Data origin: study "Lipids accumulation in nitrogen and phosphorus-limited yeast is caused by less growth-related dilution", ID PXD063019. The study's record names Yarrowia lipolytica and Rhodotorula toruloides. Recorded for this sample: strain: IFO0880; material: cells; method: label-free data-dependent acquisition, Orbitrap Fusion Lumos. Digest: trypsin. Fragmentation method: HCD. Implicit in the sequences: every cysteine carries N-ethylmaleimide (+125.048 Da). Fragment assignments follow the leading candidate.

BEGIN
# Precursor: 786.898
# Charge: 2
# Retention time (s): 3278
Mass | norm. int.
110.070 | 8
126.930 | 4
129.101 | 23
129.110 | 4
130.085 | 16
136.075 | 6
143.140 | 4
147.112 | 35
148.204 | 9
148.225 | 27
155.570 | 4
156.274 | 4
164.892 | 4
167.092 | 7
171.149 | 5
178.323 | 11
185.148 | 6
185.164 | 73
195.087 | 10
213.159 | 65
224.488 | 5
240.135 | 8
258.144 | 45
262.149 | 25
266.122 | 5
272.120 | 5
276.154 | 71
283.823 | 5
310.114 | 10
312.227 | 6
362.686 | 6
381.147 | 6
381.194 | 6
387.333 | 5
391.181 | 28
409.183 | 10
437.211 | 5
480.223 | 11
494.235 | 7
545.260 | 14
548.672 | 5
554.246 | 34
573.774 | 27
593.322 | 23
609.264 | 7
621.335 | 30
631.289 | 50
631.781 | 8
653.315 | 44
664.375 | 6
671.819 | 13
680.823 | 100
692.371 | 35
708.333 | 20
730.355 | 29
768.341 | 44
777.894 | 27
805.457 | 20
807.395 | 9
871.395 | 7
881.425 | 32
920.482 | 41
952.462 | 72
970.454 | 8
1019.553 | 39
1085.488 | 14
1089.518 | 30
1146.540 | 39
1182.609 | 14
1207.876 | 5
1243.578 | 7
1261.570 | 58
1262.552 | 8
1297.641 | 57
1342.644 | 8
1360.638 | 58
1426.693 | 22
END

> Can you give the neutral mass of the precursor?
By the relation M = (m/z − 1.00728) × 2, M is 1571.781 Da.

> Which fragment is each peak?
147.112 y1 +K, 276.154 y2 +E, 391.181 y3 +N[Deamidated], 554.246 y4 +Y, 653.315 y5 +V, 768.341 y6 +D, 881.425 y7 +I, 952.462 y8 +A, 1089.518 y9 +H, 545.260 y9++, 1146.540 y10 +G, 573.774 y10++, 1261.570 y11 +D, 631.289 y11++, 1360.638 y12 +V, 680.823 y12++, 730.355 y13++ +V, 213.159 b2 +LV, 312.227 b3 +V, 621.335 b6 +DGH, 692.371 b7 +A, 805.457 b8 +I, 920.482 b9 +D, 1019.553 b10 +V, 1182.609 b11 +Y, 1297.641 b12 +N[Deamidated], 1426.693 b13 +E, 129.101 y1-H2O, 130.085 y1-NH3, 258.144 y2-H2O, 671.819 y12-H2O++, 185.164 a2, 664.375 a7, 777.894 p-H2O++, 167.092 internal GH-CO, 195.087 internal GH, 266.122 internal GHA, 310.114 internal DGH, 409.183 internal VDGH, 437.211 internal HAID, 110.070 H immonium, 136.075 Y immonium

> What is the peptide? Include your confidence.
{"LVVDGHAIDVYN[Deamidated]EK": 0.99}

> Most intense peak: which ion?
The peak at m/z 680.823 is assigned to y12++, which represents the last 12 residues (VDGHAIDVYNEK), charge 2+.

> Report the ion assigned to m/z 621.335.
The ion observed at m/z 621.335 is b6. It represents the first 6 residues (LVVDGH), charge 1+.